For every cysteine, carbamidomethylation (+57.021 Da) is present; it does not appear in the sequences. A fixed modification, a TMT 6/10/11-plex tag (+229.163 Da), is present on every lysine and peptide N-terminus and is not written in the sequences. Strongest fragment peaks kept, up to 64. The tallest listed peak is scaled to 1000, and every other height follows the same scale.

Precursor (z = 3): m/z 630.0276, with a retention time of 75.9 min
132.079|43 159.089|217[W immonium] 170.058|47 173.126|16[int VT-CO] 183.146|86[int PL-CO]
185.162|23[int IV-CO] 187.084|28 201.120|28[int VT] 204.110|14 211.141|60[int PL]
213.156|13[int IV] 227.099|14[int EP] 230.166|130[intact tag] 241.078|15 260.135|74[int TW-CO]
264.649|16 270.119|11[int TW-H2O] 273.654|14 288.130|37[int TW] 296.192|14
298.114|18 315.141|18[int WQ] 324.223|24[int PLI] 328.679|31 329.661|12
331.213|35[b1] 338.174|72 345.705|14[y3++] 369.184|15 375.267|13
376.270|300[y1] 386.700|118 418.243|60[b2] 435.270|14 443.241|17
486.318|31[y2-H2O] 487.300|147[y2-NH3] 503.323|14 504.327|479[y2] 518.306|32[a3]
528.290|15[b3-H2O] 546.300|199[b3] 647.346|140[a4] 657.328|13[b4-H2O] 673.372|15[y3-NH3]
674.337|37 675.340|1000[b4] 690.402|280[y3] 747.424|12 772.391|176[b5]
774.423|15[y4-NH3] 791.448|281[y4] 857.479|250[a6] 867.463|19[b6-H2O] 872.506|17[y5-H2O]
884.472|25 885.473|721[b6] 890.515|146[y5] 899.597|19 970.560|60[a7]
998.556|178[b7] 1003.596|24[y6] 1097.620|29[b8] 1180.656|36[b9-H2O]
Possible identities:
* TSQEPLIVTWQK [confident]
PTMs: only the fixed ones | Formula: C81[13C]8H144N18[15N]2O24 | Monoisotopic mass: 1887.0871 Da | Mass error: -13.8 ppm | Intensity explained: 90% | Bond coverage: 11 of 11 | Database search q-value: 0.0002 | Source protein: OX-2 membrane glycoprotein (Cd200, O54901) | Location: 55-66 | Neutral mass: 1887.061 Da | Order not fixed by the main ion series: none

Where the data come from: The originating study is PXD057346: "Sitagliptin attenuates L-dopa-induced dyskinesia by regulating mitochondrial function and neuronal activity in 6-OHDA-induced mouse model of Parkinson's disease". In terms of species, the sample is from Mus musculus. The sample: run type: fraction series; material: striatum; mixed conditions: vehicle + L-dopa and sitagliptin + L-dopa; fraction: fraction 09. Protease for the digest: trypsin. Instrument used: Orbitrap Exploris 240. Fragmentation used: HCD.